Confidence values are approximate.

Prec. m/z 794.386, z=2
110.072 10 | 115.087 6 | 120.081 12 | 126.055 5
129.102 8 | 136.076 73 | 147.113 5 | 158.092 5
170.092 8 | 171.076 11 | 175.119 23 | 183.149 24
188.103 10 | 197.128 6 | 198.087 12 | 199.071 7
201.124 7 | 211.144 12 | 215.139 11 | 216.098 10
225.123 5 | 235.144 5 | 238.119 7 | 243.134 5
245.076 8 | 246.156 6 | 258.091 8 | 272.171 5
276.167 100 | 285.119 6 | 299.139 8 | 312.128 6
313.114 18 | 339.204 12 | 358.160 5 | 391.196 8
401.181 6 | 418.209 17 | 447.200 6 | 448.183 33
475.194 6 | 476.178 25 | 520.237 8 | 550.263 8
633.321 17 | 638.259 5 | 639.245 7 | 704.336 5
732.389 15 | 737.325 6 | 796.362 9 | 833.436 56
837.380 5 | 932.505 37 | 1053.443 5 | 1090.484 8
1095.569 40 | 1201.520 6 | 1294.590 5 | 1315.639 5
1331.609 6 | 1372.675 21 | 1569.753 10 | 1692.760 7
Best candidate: QSGGYYVTVIEDTR [very strong]
Elemental formula: C69H106N18O25
Theoretical neutral mass: 1586.7577 Da
Matched intensity: 65%
Backbone bonds with an ion: 10 of 13
Peaks accounted for: 276.17 [y2]; 136.08 [immonium Y]; 833.44 [y7]; 1095.57 [y9]; 932.51 [y8]; 476.18 [b5-NH3]; 175.12 [y1]; 1372.68 [y12]; 313.11 [b4-NH3]; 633.32 [y5]; 732.39 [y6]; 198.09 [b2-H2O]; 215.14 [int(IE-CO)]; 216.10 [b2]; 188.10 [a2]; 245.08 [int(ED)]; 391.20 [y3]; 520.24 [y4]; 199.07 [b2-NH3]; 201.12 [int(VT)]; 639.25 [b6-NH3]; 312.13 [b4-H2O]; 737.33 [b7-H2O]; 475.19 [b5-H2O]; 225.12 [int(IE-H2O)]; 1294.59 [b12-H2O]; 158.09 [y1-NH3]; 243.13 [int(IE)]; 638.26 [b6-H2O]; 358.16 [int(IED)]

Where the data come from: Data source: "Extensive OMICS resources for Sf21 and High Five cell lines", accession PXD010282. Organisms in this study: Spodoptera frugiperda and Trichoplusia ni. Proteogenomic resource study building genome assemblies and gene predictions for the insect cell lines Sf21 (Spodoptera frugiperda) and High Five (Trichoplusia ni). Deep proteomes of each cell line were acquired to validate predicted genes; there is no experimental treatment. Recorded for this sample: strain: Sf21; material: cells; extract: tryptic peptides, high pH reversed-phase prefractionated; method: MaxQuant Andromeda peak list, HCD FTMS. Proteins were subjected to digestion with trypsin. Fragments with a clear isotope pattern were recalculated as singly charged ions.